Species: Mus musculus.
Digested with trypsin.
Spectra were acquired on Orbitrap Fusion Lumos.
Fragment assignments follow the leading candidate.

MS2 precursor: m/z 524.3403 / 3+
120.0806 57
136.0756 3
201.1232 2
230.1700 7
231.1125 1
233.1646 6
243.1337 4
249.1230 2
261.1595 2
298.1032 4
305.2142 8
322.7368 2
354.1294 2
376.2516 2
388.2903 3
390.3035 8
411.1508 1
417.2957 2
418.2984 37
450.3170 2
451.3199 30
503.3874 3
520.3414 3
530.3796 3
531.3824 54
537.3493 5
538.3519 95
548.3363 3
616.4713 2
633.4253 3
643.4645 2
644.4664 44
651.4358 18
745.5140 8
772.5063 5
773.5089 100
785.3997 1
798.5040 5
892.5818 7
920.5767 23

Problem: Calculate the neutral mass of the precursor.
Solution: 1569.999 Da, which is the difference m/z − 1.00728 multiplied by 3.

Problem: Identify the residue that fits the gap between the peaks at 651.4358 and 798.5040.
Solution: A gap of 147.0682 fits phenylalanine (F), residue mass 147.0684.

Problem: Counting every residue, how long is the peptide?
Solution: It has 8 residues.

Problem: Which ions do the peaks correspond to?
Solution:
- 451.3199: y1 +K(tmtpro)
- 538.3519: y2 +S
- 651.4358: y3 +L
- 798.5040: y4 +F
- 418.2984: b1 +(tmtpro)-I
- 531.3824: b2 +I
- 644.4664: b3 +L
- 773.5089: b4 +E
- 920.5767: b5 +F
- 520.3414: y2-18
- 633.4253: y3-18
- 390.3035: a1
- 503.3874: a2
- 616.4713: a3
- 745.5140: a4
- 892.5818: a5
- 201.1232: int LS
- 233.1646: int FL-28
- 243.1337: int LE
- 261.1595: int FL
- 120.0806: imm F
- 305.2142: tag ion

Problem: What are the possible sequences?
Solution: (tmtpro)-IILEFLSK(tmtpro)
How sure: secure, 99%

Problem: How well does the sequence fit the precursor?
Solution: The calculated m/z equals 524.3403; accordingly, the error equals 0.0 ppm.

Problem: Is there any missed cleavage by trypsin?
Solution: No missed cleavages.

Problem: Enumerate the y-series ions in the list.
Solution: y1, y2, y3 and y4.